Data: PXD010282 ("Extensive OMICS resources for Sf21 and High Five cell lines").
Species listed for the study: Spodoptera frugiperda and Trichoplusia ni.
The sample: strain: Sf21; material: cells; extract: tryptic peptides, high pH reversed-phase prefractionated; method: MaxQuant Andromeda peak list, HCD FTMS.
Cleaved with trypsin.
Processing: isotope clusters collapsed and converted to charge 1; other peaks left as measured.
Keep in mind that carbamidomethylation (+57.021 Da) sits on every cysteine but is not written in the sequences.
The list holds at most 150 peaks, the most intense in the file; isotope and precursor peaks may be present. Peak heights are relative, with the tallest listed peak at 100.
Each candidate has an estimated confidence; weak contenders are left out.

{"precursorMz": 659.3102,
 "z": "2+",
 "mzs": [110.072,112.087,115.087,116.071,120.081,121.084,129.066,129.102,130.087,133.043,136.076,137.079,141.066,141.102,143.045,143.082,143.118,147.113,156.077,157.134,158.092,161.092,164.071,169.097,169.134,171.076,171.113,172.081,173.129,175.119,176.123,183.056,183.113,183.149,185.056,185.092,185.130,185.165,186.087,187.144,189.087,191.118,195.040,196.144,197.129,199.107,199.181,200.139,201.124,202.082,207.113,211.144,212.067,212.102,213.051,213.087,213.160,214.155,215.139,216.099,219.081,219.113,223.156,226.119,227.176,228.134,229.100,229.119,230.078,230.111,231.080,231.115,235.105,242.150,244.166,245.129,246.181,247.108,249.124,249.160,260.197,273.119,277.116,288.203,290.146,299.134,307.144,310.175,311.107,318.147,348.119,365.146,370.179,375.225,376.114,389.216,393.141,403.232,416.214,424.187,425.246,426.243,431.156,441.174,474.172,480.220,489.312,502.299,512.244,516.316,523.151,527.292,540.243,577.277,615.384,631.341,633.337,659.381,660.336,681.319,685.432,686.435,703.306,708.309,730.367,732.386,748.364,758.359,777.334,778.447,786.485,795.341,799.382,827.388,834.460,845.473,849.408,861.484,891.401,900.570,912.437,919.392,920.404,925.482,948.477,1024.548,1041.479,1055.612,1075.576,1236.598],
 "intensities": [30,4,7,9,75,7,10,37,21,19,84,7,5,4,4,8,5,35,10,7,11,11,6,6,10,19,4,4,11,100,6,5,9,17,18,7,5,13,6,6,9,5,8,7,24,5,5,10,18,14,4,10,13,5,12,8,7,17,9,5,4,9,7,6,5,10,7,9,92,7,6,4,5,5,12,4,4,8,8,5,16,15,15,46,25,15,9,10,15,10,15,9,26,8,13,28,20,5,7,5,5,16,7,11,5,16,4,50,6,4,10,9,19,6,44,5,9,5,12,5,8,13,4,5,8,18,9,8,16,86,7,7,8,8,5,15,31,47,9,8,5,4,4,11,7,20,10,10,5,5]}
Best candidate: DNYM[+15.9949]YLLVDR
P(correct): 99%
Competing matches: none in contention
Theoretical neutral mass: 1316.6071 Da | Precursor error: -0.9 ppm | Share of listed intensity explained: 36% | Neutral mass: 1316.606 Da
Matched peaks: 175.119 y1 | 290.146 y2 | 389.216 y3 | 502.299 y4 | 615.384 y5 | 778.447 y6 | 925.482 y7 | 230.078 b2 | 393.141 b3 | 158.092 y1-NH3 | 273.119 y2-NH3 | 861.484 y7-CH4SO | 1024.548 y8-CH4SO | 212.067 b2-H2O | 213.051 b2-NH3 | 376.114 b3-NH3 | 523.151 b4-NH3 | 202.082 a2 | 365.146 a3 | 474.172 int(YM[+15.9949]Y) | 112.087 R-NH3 immonium | 136.076 Y immonium | 137.079 Y immonium isotope | 176.123 y1 isotope | 231.080 b2 isotope